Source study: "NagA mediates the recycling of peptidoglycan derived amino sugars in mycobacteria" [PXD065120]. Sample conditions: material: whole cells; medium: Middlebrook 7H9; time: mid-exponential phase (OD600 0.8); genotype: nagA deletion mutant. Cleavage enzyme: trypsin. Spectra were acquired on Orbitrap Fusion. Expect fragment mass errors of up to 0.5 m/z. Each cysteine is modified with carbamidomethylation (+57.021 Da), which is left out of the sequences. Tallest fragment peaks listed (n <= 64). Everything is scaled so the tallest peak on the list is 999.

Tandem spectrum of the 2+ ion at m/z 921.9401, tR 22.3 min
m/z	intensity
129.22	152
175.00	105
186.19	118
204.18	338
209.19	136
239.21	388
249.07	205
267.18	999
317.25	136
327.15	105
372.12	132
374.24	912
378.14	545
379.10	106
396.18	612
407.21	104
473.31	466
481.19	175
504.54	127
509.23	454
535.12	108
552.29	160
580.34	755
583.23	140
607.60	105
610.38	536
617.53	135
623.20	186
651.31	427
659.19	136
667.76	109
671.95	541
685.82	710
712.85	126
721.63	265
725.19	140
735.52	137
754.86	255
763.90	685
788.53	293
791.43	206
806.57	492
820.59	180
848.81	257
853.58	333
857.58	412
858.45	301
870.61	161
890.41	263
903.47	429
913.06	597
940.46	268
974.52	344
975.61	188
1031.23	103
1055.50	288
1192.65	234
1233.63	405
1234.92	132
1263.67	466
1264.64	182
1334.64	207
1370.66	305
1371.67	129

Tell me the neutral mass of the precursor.
1841.866 Da, found by subtracting 1.00728 from the m/z and multiplying the difference by 2.

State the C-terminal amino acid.
The residue is lysine (K).

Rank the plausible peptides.
HEELAAHDQSDHVGLGK
Assignment confidence: 99%

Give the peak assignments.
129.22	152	y1-H2O
175.00	105	unassigned
186.19	118	y2-H2O
204.18	338	y2
209.19	136	unassigned
239.21	388	a2
249.07	205	b2-H2O
267.18	999	b2
317.25	136	y3
327.15	105	unassigned
372.12	132	unassigned
374.24	912	y4
378.14	545	b3-H2O
379.10	106	b3-H2O isotope
396.18	612	b3
407.21	104	unassigned
473.31	466	y5
481.19	175	a4
504.54	127	unassigned
509.23	454	b4
535.12	108	unassigned
552.29	160	a5
580.34	755	b5
583.23	140	unassigned
607.60	105	unassigned
610.38	536	y6
617.53	135	b11++
623.20	186	unassigned
651.31	427	b6
659.19	136	unassigned
667.76	109	unassigned
671.95	541	unassigned
685.82	710	b12++
712.85	126	unassigned
721.63	265	unassigned
725.19	140	unassigned
735.52	137	b13++
754.86	255	unassigned
763.90	685	b14++
788.53	293	b7
791.43	206	unassigned
806.57	492	unassigned
820.59	180	b15++
848.81	257	unassigned
853.58	333	y16++
857.58	412	unassigned
858.45	301	unassigned
870.61	161	unassigned
890.41	263	unassigned
903.47	429	b8
913.06	597	parent-H2O++
940.46	268	y9
974.52	344	unassigned
975.61	188	unassigned
1031.23	103	unassigned
1055.50	288	y10
1192.65	234	y11
1233.63	405	b11
1234.92	132	unassigned
1263.67	466	y12
1264.64	182	y12 isotope
1334.64	207	y13
1370.66	305	b12
1371.67	129	b12 isotope

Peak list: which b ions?
b2, b3, b4, b5, b6, b7, b8, b11, b12, b13, b14 and b15.

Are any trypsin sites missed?
The peptide contains none.

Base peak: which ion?
m/z 267.18 is assigned as b2, that is, the first 2 residues (HE), charge 1+.